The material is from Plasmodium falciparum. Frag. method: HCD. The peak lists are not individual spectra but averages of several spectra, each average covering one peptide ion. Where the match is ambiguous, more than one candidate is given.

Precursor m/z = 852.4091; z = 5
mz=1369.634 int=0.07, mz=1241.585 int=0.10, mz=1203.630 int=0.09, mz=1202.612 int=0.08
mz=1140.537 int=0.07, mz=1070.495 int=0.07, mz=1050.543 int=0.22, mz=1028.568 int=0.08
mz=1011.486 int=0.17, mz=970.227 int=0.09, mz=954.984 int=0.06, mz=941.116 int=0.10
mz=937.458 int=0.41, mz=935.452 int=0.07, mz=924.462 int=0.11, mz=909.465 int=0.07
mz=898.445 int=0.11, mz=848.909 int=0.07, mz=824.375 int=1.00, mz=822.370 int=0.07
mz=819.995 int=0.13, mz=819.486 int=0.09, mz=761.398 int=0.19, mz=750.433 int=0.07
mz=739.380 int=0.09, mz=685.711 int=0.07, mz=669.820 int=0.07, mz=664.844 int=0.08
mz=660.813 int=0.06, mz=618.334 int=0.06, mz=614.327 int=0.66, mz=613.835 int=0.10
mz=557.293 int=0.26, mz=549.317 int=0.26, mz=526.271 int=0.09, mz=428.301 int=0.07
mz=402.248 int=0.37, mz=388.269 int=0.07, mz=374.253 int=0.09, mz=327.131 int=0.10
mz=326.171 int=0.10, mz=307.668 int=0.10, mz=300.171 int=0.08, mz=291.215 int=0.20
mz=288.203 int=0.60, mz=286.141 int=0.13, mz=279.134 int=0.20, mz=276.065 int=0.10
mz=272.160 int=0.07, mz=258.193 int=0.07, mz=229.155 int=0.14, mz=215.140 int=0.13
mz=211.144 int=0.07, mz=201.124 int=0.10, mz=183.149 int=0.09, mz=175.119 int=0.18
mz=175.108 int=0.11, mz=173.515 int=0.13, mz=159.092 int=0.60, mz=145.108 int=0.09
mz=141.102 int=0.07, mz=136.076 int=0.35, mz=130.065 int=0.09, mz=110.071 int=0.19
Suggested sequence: (itraq4)-SGIFC(cam)DILWSDPIDEDK(itraq4)EEHTIQTESYFPNDIR [highly likely]
Elemental formula: C183[13C]6H281N45[15N]2O63S | Intensity explained: 65%
Peaks accounted for: 824.375 = b6, 614.327 = y5, 288.203 = y2, 159.092 = imm W, 937.458 = b7, 402.248 = b3, 136.076 = imm Y, 549.317 = b4, 1050.543 = b8, 110.071 = imm H, 761.398 = y6, 175.119 = y1, 1011.486 = y8, 215.140 = TI internal, 924.462 = y7, 307.668 = y5^2, 1241.585 = y10, 276.065 = C(cam)D internal, 327.131 = PND internal, 326.171 = DPI internal, 183.149 = PI-CO internal, 374.253 = a3, 145.108 = tag ion, 300.171 = LW internal, 909.465 = a7, 1140.537 = y9, 1369.634 = y11, 211.144 = PI internal